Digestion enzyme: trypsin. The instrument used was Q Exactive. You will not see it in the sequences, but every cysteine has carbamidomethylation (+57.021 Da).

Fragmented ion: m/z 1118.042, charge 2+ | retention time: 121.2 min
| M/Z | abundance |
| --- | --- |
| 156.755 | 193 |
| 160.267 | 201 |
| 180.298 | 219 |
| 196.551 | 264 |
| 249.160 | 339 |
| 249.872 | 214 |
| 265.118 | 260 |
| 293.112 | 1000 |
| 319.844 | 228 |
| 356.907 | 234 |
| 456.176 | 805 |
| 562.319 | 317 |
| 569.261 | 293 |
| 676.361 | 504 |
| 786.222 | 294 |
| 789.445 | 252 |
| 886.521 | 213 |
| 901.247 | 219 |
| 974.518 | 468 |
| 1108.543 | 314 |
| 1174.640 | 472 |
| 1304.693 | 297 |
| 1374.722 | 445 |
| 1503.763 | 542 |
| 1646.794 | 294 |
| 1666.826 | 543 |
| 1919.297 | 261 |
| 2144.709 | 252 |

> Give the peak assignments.
- a2, 265.118
- b2, 293.112
- b3, 456.176
- y6, 562.319
- b4, 569.261
- y7, 676.361
- y8, 789.445
- y10, 974.518
- y12, 1174.640
- y14, 1374.722
- y15, 1503.763
- y16, 1666.826

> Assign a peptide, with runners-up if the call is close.
#1 YEYLYEAESLNAINGASSLK | 99%

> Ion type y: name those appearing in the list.
y6, y7, y8, y10, y12, y14, y15 and y16.

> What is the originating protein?
Vitellogenin domain-containing protein (apobb.1, A0A671W882), residues 30 to 49.

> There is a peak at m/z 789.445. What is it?
For m/z 789.445, the assignment is y8: the last 8 residues (INGASSLK), charge 1+.

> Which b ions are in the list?
b2, b3 and b4.